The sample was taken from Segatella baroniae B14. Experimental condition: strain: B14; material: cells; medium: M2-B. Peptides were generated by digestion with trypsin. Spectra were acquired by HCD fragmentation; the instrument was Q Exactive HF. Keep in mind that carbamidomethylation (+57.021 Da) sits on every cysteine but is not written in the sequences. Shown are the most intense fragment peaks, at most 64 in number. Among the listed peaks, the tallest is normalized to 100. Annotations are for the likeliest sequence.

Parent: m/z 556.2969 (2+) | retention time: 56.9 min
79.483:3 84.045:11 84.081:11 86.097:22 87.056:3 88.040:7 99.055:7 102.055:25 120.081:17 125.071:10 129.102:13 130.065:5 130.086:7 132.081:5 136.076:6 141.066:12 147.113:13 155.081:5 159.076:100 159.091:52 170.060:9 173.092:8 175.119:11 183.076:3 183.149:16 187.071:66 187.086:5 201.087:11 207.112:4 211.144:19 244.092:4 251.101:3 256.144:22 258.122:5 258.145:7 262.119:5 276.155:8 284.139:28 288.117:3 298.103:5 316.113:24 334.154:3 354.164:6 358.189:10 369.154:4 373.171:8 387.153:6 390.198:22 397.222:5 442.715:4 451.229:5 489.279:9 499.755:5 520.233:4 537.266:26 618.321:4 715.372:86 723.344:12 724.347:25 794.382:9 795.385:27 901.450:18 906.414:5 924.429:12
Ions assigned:
175.119	y1 +R
489.279	y4 +SVQ
618.321	y5 +E
715.372	y6 +P
358.189	y6²⁺
901.450	y7 +W
451.229	y7²⁺
499.755	y8²⁺ +P
211.144	b2 +LP
397.222	b3 +W
442.715	y7-NH3²⁺
183.149	a2
84.045	E-H2O immonium
86.097	L/I immonium
102.055	E immonium
159.091	W immonium
Proposed peptides:
1. LPWPESVQR (0.99)
Precursor mass error: -2.6 ppm | Intensity explained: 33% | Backbone bonds with an ion: 6 of 8 | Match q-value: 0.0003 | From protein: D-alanyl-D-alanine carboxypeptidase/D-alanyl-D-alanine-endopeptidase (dacB, D8DYD1) | Protein positions: 56-64 | Species: Segatella baroniae | Order not shown by the fragments: S6-Q8